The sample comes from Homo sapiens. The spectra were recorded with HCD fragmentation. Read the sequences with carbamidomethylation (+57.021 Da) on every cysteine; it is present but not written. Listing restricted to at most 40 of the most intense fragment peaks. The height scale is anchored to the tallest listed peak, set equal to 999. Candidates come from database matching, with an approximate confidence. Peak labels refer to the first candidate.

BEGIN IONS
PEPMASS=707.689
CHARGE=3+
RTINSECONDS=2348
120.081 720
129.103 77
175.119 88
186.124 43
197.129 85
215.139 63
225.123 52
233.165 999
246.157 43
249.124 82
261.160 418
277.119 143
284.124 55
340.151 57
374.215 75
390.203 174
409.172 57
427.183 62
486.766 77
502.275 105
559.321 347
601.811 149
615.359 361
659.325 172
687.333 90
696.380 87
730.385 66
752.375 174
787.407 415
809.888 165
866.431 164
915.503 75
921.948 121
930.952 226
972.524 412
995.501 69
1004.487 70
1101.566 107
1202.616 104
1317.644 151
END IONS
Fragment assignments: {"120.08": "imm. F", "175.12": "y1", "186.12": "int. GK", "233.17": "a2", "246.16": "y2", "249.12": "int. FE-CO", "261.16": "b2", "277.12": "int. FE", "374.22": "y3", "390.20": "b3", "486.77": "y9++", "502.28": "y4", "601.81": "y11++", "615.36": "y5", "659.33": "y12++", "687.33": "b6-H2O", "730.39": "y6", "752.38": "y14++", "787.41": "y7", "809.89": "y15++", "866.43": "y16++", "915.50": "y8", "921.95": "y17-H2O++", "930.95": "y17++", "972.52": "y9", "1004.49": "y18++", "1101.57": "y10", "1202.62": "y11", "1317.64": "y12"}
Peptide: LFEIDSVDTEGKGDIQQAR (confident)
Modified residues: none; Calculated monoisotopic mass: 2120.0386 Da; Share of listed intensity explained: 86%; Cleavages seen: 17 of 18; Order not shown by the fragments: S6-V7